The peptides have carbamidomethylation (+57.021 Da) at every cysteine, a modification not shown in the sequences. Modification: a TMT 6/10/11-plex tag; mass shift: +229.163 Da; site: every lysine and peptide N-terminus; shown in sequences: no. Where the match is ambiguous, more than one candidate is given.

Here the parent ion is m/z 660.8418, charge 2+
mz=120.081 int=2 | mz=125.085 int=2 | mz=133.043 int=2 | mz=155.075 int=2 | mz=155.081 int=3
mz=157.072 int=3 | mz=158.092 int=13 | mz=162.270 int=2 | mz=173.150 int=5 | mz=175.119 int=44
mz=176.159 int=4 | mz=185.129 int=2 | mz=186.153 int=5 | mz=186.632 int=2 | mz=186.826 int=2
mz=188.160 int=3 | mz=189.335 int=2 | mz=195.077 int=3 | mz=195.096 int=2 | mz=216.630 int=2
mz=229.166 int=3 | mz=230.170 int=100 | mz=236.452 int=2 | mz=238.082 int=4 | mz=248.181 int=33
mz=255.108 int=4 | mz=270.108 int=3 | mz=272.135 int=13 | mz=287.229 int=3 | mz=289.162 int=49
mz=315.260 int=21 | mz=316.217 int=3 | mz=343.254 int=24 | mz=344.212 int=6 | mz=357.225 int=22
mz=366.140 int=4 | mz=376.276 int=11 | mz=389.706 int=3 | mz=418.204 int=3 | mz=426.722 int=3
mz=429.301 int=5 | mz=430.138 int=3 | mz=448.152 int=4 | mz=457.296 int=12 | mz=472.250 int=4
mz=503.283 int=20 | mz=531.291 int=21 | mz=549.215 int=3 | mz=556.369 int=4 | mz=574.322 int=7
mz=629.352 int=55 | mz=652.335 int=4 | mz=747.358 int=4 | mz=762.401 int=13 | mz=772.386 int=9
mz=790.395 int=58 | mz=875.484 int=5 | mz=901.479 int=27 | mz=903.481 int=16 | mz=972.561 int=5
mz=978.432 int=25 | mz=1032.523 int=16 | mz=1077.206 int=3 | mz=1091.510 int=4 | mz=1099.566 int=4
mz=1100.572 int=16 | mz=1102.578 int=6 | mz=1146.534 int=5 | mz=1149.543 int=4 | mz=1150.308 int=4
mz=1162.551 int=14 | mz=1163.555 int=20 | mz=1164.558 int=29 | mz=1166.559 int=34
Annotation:
| m/z | ion |
|---|---|
| 175.119 | y1 |
| 289.162 | y2 |
| 418.204 | y3 |
| 531.291 | y4 |
| 747.358 | y6 |
| 978.432 | y8 |
| 343.254 | b1 |
| 503.283 | b2 |
| 574.322 | b3 |
| 790.395 | b5 |
| 903.481 | b6 |
| 1032.523 | b7 |
| 158.092 | y1-NH3 |
| 272.135 | y2-NH3 |
| 772.386 | b5-H2O |
| 315.260 | a1 |
| 762.401 | a5 |
| 875.484 | a6 |
| 652.335 | precursor-NH3²⁺ |
| 448.152 | int(CASE) |
| 133.043 | immonium C(cam) |
| 230.170 | intact tag |
Match: ICASEIENR (near certain, 99%)
Modifications: only the fixed ones
Theoretical neutral mass: 1319.6706 Da
Precursor error: -1.2 ppm
Explained intensity: 54%
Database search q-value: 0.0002
Protein match: Rho GTPase-activating protein 29 (ARHGAP29, Q52LW3)
Position in protein: 690-698
Measured neutral mass: 1319.669 Da
Order not fixed by the main ion series: S4-E5

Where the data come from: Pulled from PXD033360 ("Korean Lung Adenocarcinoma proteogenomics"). Biological source: Homo sapiens. Sample details: material: lung tissue; clinical group: never-smoker lung adenocarcinoma without EGFR or ALK alteration; extract: tryptic peptides, high-pH reversed-phase fraction, global proteome; fraction: 4. The digesting enzyme was trypsin. Spectra were recorded on Q Exactive using HCD fragmentation.